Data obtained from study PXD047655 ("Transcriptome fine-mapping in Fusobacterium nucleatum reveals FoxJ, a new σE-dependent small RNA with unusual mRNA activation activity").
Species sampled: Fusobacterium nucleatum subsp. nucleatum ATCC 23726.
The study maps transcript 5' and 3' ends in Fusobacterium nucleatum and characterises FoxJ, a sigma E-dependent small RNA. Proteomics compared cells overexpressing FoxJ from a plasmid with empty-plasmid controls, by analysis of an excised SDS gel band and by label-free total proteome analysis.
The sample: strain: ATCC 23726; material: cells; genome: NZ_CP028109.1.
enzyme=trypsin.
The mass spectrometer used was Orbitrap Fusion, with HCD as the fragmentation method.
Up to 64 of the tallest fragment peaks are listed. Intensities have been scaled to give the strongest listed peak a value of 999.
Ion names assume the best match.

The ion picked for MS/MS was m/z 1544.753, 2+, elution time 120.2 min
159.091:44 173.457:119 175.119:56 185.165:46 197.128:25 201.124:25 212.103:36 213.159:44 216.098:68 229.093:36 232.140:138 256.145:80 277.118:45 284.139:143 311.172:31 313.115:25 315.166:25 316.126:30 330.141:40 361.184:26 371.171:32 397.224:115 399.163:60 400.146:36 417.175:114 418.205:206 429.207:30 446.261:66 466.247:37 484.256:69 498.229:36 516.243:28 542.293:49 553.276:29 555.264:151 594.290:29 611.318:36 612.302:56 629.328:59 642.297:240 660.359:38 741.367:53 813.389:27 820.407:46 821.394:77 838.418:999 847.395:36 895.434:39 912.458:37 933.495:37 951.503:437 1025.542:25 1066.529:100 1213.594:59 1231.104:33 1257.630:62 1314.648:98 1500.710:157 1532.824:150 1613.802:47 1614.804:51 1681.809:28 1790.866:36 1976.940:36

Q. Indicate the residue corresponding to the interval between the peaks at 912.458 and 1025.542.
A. Between the peaks lies a gap of 113.084, matching leucine or isoleucine (L/I), for which the residue mass is 113.084.

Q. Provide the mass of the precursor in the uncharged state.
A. That works out to 3087.491 Da: (m/z − 1.00728) × 2.

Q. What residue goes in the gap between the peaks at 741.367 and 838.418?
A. The distance between the peaks is 97.051, which fits the residue mass of proline (P), 97.053.

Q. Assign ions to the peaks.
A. 159.091 imm(W); 175.119 y1; 185.165 a2; 197.128 PV internal; 201.124 VT internal; 213.159 b2; 216.098 TN internal; 229.093 NN internal; 232.140 y2; 256.145 PW-CO internal; 277.118 FE internal; 284.139 PW internal; 315.166 VTN internal; 316.126 NNS internal; 330.141 TNN internal; 361.184 y3; 371.171 SPW internal; 397.224 PWL internal; 417.175 TNNS internal; 418.205 y4; 429.207 VTNN internal; 484.256 SPWL internal; 542.293 b5; 555.264 y5; 611.318 b6-H2O; 612.302 b6-NH3; 629.328 b6; 642.297 y6; 741.367 y7; 820.407 y8-H2O; 821.394 y8-NH3; 838.418 y8; 895.434 b8-NH3; 912.458 b8; 933.495 y9-H2O; 951.503 y9; 1025.542 b9; 1066.529 y10; 1213.594 y11; 1314.648 y12; 1500.710 y14; 1613.802 y15; 1614.804 y15 isotope; 1976.940 y18

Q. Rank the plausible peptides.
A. IVTNNSPWLSSFEIGETFDIPVSHGEGR - 0.99